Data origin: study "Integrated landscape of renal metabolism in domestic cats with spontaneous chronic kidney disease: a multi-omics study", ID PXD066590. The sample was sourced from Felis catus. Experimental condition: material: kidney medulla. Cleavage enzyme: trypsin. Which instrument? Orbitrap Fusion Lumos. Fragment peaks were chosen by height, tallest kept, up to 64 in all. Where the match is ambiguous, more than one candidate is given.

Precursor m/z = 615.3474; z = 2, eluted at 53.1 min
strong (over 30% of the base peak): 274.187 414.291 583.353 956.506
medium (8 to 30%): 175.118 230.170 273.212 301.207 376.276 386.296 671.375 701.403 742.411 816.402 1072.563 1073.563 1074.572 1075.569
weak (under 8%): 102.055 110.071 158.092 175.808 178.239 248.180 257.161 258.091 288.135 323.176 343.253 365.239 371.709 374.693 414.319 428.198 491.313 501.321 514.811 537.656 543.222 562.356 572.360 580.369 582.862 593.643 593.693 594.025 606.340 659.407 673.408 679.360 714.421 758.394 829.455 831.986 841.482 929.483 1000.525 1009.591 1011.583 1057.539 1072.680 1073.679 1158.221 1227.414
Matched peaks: 175.12 [y1], 274.19 [y2], 816.40 [y7], 929.48 [y8], 301.21 [b1], 414.29 [b2], 671.38 [b4], 742.41 [b5], 841.48 [b6], 956.51 [b7], 158.09 [y1-NH3], 257.16 [y2-NH3], 273.21 [a1], 386.30 [a2], 714.42 [a5], 606.34 [parent-H2O^2], 258.09 [internal PC[+57.0215]], 428.20 [internal PC[+57.0215]AV], 543.22 [internal PC[+57.0215]AVD], 230.17 [whole tag]
Proposed sequence: [+229.1629]-ALPC[+57.0215]AVDVR [99%]
Modified residues: a TMT 6/10/11-plex tag on the N-terminus and carbamidomethylation on C4; Formula: C50[13C]4H93N14[15N]O15S; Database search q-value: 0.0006; Protein match: Hydroxysteroid dehydrogenase-like protein 2 (HSDL2, A0ABI7WWQ2); Residues: 70-78; Protein's organism: Felis catus; Measured neutral mass: 1228.680 Da